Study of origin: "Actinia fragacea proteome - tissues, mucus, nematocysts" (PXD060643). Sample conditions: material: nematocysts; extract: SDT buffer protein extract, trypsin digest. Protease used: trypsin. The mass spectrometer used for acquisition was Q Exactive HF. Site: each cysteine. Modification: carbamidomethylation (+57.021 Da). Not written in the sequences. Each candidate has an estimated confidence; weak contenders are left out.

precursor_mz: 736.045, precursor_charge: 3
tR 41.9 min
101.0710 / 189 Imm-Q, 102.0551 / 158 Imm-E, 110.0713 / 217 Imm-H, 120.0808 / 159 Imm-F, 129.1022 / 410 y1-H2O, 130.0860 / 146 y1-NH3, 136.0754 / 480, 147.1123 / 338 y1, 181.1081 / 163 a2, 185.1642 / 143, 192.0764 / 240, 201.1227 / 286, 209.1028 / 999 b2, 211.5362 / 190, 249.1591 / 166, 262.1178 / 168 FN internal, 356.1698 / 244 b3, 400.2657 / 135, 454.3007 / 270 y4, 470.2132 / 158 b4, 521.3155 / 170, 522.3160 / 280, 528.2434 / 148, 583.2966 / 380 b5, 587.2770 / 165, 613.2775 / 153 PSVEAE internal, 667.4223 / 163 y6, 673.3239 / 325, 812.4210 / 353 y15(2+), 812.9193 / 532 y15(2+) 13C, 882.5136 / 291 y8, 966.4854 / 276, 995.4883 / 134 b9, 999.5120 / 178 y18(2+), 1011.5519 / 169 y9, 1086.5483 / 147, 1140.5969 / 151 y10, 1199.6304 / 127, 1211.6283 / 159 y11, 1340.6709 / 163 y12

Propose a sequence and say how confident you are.
AHFNLPSVEAEESQGRPPIK
Certainty: 0.99
Also possible: nothing close

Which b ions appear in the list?
b2, b3, b4, b5 and b9.

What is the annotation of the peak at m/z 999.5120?
m/z: 999.5120 | Ion: y18(2+) | Description: the last 18 residues (FNLPSVEAEESQGRPPIK), charge 2+

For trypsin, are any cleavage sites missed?
There are none.